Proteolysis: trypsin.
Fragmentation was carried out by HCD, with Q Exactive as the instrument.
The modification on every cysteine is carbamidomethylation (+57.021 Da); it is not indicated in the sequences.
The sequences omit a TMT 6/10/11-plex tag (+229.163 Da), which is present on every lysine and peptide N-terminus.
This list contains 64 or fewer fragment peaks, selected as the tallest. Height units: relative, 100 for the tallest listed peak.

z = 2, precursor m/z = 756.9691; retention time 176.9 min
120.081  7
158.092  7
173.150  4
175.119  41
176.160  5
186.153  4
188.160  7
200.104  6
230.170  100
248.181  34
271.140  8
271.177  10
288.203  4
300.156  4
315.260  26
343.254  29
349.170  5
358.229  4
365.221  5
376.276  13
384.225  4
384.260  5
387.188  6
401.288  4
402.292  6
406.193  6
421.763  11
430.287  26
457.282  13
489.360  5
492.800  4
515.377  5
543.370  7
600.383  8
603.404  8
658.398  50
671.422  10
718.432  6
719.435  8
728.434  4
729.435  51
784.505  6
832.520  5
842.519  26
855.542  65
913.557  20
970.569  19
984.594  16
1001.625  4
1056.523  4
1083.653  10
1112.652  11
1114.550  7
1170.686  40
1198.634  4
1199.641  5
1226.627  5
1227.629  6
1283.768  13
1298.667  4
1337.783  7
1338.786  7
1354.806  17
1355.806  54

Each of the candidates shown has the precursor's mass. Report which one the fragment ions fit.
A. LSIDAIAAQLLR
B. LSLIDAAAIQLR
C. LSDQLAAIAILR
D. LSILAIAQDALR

A, namely LSIDAIAAQLLR. Series b and y, matched ions: 19 for A, 13 for B, 8 for C and 8 for D.

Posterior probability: 0.99
Peak assignments:
158.092  y1-NH3
175.119  y1
200.104  internal-AQ
230.170  intact tag
271.140  internal-AAQ
271.177  y2-NH3
288.203  y2
300.156  internal-IDA
315.260  a1
343.254  b1
384.225  internal-IAAQ
384.260  y3-NH3
387.188  internal-SIDA
401.288  y3
402.292  a2
430.287  b2
515.377  a3
543.370  b3
600.383  y5
658.398  b4
671.422  y6
729.435  b5
784.505  y7
842.519  b6
855.542  y8
913.557  b7
970.569  y9
984.594  b8
1083.653  y10
1112.652  b9
1170.686  y11